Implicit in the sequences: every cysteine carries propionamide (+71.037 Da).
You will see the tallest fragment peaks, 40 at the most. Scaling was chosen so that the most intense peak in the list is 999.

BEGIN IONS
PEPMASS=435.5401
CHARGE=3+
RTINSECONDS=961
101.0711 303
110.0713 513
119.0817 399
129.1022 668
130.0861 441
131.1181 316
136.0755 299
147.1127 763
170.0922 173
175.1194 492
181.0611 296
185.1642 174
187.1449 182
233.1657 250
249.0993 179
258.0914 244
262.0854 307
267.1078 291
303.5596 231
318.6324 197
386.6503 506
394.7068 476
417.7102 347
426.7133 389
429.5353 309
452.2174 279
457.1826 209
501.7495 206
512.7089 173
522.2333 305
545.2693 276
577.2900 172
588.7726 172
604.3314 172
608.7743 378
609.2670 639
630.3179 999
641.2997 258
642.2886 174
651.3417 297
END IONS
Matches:
1) QCVDHYNQVK (confidence 99%)
Calculated mass: 1303.5979 Da
Error: +0.4 ppm
Share of listed intensity explained: 38%
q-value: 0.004
Protein: NADH dehydrogenase [ubiquinone] 1 alpha subcomplex subunit 10, mitochondrial (NDUFA10, P34942)
Species: Bos taurus
Neutral mass: 1303.598 Da
Residues the ladder does not order: Y6-V9
Labelled peaks: a1 (101.07); immonium H (110.07); y1-H2O (129.10); y1-NH3 (130.09); immonium Y (136.08); y1 (147.11); b5-H2O(2+) (318.63); y6(2+) (394.71); p-H2O(3+) (429.54); y7(2+) (452.22); b7-H2O(2+) (457.18); y8(2+) (501.75); y9(2+) (588.77); y5 (651.34)

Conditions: The sample derives from Bos taurus. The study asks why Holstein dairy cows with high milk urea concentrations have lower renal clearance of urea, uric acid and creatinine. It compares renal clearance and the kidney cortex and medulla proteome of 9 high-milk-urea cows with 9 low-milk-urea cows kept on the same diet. Sample conditions: strain: German Holstein; material: kidney cortex and medulla; medium: total mixed ration, 15% crude protein. The peptides come from proteins digested with trypsin. Mass spectrometer used: Q Exactive HF.